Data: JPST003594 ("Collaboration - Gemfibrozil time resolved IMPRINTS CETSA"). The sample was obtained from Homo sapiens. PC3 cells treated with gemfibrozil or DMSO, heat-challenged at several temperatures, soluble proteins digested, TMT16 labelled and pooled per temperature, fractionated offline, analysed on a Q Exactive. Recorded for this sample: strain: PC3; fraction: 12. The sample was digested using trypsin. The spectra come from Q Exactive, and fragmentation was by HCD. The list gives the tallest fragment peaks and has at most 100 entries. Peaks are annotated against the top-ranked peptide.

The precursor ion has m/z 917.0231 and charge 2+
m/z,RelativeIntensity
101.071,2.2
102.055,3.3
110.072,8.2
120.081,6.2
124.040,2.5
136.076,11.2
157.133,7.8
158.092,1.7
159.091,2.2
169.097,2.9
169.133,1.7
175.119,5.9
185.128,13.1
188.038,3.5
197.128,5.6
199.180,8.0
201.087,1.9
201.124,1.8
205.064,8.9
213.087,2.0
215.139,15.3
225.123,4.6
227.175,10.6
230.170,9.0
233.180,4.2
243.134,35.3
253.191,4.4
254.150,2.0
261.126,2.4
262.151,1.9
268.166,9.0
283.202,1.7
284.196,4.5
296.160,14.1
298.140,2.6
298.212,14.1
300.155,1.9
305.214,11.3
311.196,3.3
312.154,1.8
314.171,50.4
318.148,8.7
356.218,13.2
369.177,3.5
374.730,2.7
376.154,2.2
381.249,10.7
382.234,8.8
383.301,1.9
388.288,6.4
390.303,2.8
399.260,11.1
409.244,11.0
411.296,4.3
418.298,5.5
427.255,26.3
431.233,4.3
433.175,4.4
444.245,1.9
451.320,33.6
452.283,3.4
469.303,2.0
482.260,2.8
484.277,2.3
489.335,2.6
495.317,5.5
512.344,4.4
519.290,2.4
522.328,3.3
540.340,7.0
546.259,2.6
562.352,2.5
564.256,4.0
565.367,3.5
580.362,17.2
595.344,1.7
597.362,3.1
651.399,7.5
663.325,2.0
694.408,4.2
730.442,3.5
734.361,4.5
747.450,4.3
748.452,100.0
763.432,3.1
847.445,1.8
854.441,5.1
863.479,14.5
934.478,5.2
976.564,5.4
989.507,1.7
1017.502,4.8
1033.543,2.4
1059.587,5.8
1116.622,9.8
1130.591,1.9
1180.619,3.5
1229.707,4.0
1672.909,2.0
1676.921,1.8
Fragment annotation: 451.320 -> y1, 580.362 -> y2, 651.399 -> y3, 748.452 -> y4, 863.479 -> y5, 976.564 -> y6, 1180.619 -> y8, 243.134 -> b2, 314.171 -> b3, 427.255 -> b4, 540.340 -> b5, 562.352 -> y2-H2O, 730.442 -> y4-H2O, 1116.622 -> y8-CH4SO, 1229.707 -> y9-CH4SO, 225.123 -> b2-H2O, 296.160 -> b3-H2O, 409.244 -> b4-H2O, 522.328 -> b5-H2O, 102.055 -> a1, 215.139 -> a2, 399.260 -> a4, 512.344 -> a5, 157.133 -> int(LA-CO), 169.097 -> int(PA), 185.128 -> int(LA), 199.180 -> int(IL-CO), 201.087 -> int(AE), 205.064 -> int(GM[Oxidation]), 213.087 -> int(DP), 227.175 -> int(IL), 261.126 -> int(M[Oxidation]L), 284.196 -> int(LLG), 298.140 -> int(PAE), 298.212 -> int(LAI), 318.148 -> int(LGM[Oxidation]), 376.154 -> int(M[Oxidation]LD), 411.296 -> int(LAIL), 431.233 -> int(LLGM[Oxidation]), 433.175 -> int(GM[Oxidation]LD), 305.214 -> whole tag
Possible identities:
1. ELAILLGM[Oxidation]LDPAEK[TMTpro] - secure, 99%
Formula: C76[13C]7H142N16[15N]2O25S | Mass error: +1.5 ppm | Explained intensity: 68% | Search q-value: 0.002 | Species: Homo sapiens | Stretches of unproven order: E1-L2, G7-M8